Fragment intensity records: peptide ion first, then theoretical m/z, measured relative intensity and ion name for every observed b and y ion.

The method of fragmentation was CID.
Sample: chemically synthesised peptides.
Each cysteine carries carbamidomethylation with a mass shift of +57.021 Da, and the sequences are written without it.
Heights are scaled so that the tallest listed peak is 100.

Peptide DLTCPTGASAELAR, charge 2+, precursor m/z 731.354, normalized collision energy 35
  229.118 = 3 b2
  246.156 = 2 y2
  330.166 = 5 b3
  359.240 = 4 y3
  486.759 = 3 y10++
  488.283 = 4 y4
  490.197 = 10 b4
  559.320 = 5 y5
  566.774 = 31 y11++
  587.249 = 1 b5
  617.298 = 26 y12++
  646.352 = 14 y6
  673.840 = 4 y13++
  688.297 = 5 b6
  717.389 = 5 y7
  745.319 = 1 b7
  774.410 = 10 y8
  816.356 = 7 b8
  875.458 = 3 y9
  903.388 = 3 b9
  972.511 = 100 y10
  974.425 = 3 b10
  1103.467 = 3 b11
  1132.542 = 12 y11
  1216.551 = 3 b12
  1233.589 = 3 y12
  1287.589 = 3 b13

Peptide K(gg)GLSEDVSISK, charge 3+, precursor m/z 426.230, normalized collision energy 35
  147.113 = 2 y1
  217.634 = 7 y4++
  234.145 = 12 y2
  250.645 = 2 b4++
  267.168 = 13 y5++
  300.167 = 2 b2
  315.166 = 15 b5++
  324.682 = 14 y6++
  347.229 = 19 y3
  372.680 = 31 b6++
  389.203 = 6 y7++
  413.251 = 65 b3
  432.719 = 3 y8++
  434.261 = 100 y4
  465.730 = 17 b8++
  489.261 = 1 y9++
  500.283 = 10 b4
  522.272 = 4 b9++
  533.329 = 24 y5
  565.788 = 5 b10++
  629.325 = 15 b5
  648.356 = 29 y6
  744.352 = 23 b6
  777.399 = 2 y7
  843.421 = 2 b7
  864.431 = 1 y8

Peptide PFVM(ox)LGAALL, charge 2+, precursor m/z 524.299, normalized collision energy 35
  245.186 = 17 y2
  316.223 = 21 y3
  344.197 = 5 b3
  387.260 = 5 y4
  444.282 = 17 y5
  491.232 = 21 b4
  557.366 = 19 y6
  604.316 = 19 b5
  661.338 = 7 b6
  704.401 = 7 y7
  732.375 = 48 b7
  803.470 = 100 y8
  916.496 = 55 b9

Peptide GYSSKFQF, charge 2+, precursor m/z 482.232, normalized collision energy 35
  166.086 = 52 y1
  221.092 = 33 b2
  285.158 = 5 y4++
  294.145 = 10 y2
  308.124 = 14 b3
  372.190 = 10 y6++
  395.156 = 5 b4
  399.693 = 95 b7++
  441.213 = 10 y3
  453.721 = 57 y7++
  523.251 = 10 b5
  569.308 = 10 y4
  656.340 = 24 y5
  670.320 = 10 b6
  743.372 = 100 y6
  798.378 = 81 b7

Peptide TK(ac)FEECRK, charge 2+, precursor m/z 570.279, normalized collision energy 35
  272.160 = 30 b2
  303.214 = 2 y2
  419.229 = 17 b3
  434.703 = 7 y6++
  463.245 = 18 y3
  497.227 = 3 b7++
  519.755 = 20 y7++
  548.271 = 29 b4
  592.287 = 18 y4
  677.314 = 3 b5
  721.330 = 29 y5
  868.398 = 100 y6
  993.446 = 5 b7